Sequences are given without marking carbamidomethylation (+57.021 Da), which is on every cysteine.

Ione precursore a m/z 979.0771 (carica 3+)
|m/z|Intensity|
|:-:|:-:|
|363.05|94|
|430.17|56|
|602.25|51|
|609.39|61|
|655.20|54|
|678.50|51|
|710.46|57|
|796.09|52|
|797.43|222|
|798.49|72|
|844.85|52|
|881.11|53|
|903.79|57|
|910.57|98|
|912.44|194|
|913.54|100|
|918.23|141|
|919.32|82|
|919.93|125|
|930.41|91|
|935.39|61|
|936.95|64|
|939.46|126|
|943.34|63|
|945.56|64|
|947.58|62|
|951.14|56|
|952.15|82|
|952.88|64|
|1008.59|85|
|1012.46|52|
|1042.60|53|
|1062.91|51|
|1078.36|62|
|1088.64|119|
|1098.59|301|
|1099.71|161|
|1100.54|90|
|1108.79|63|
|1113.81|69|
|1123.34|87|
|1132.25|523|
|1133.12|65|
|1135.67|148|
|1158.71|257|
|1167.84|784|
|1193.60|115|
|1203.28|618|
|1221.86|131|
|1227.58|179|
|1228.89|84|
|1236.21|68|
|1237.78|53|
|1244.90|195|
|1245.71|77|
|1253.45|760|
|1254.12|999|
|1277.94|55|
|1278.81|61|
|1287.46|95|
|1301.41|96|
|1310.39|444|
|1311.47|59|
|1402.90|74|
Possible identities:
1. MGGAITAASCNHSSSM[+15.9949]EEGEDSTFVTSR - 0.99
Mods: oxidation on M16
Chemical formula: C115H183N35O49S3
Monoisotopic mass: 2934.2066 Da
Bond coverage: 17 of 27
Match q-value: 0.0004
Source protein: Leucine zipper protein 1 (Luzp1, Q8R4U7)
Position in protein: 1002-1029
Taxon: Mus musculus
Neutral mass: 2934.209 Da
What each peak is: 363.05 -> y3 +TSR; 609.39 -> y5 +FV; 710.46 -> y6 +T; 797.43 -> y7 +S; 912.44 -> y8 +D; 1098.59 -> y10 +GE; 1227.58 -> y11 +E; 796.09 -> y14²⁺ +SM[+15.9949]E; 1008.59 -> y18²⁺; 1088.64 -> y19²⁺ +C; 1132.25 -> y20²⁺ +S; 1167.84 -> y21²⁺ +A; 1203.28 -> y22²⁺ +A; 1253.45 -> y23²⁺ +T; 1310.39 -> y24²⁺ +I; 1402.90 -> y27²⁺ +GGA; 430.17 -> b5; 602.25 -> b7 +TA; 1012.46 -> b20²⁺; 1237.78 -> b24²⁺; 1287.46 -> b25²⁺ +V; 1158.71 -> y21-H2O²⁺; 910.57 -> b18-H2O²⁺ or y26-H2O³⁺; 1228.89 -> b24-H2O²⁺ or b24-NH3²⁺; 798.49 -> y7 13C; 913.54 -> y8 13C; 1099.71 -> y10 13C

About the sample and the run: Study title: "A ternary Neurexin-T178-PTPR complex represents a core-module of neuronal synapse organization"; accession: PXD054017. Species in the dataset: Mus musculus and Rattus norvegicus. Recorded for this sample: material: brain membrane fraction; treatment: affinity purification with anti-TAFA1; method: Orbitrap Elite, CID top10. The protein sample was treated with trypsin for digestion. Fragmentation used: CID. Low-resolution MS/MS; allow 0.5 m/z on fragment masses.